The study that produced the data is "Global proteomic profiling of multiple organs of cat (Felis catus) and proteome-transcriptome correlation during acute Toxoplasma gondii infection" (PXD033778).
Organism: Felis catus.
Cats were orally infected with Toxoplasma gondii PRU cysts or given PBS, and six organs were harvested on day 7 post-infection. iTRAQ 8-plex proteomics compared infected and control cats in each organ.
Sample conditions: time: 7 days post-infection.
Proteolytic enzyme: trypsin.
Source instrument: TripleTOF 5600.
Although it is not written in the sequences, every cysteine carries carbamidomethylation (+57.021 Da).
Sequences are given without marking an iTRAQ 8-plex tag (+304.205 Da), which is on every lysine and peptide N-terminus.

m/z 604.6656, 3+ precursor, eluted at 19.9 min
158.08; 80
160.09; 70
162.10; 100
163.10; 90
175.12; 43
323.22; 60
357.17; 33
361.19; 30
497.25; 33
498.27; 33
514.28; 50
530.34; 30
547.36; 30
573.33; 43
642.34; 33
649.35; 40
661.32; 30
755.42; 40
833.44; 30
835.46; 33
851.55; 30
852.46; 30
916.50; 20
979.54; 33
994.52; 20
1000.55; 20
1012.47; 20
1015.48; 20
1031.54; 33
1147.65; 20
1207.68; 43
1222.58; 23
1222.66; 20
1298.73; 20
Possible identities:
- ERPLCPLQPQNR, 0.99
PTMs: only the fixed ones
Theoretical neutral mass: 1810.9779 Da
Cleavages seen: 6 of 11
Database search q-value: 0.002
Source protein: Clustered mitochondria protein homolog (CLUH, A0ABI8AGX8)
Species: Felis catus
Neutral mass: 1810.975 Da
Peak annotations: 514.28 (y4), 573.33 (b2-NH3), 175.12 (y1), 755.42 (y6), 497.25 (y4-NH3), 642.34 (y5), 835.46 (y7-NH3), 852.46 (y7), 1222.66 (y10), 1298.73 (b8)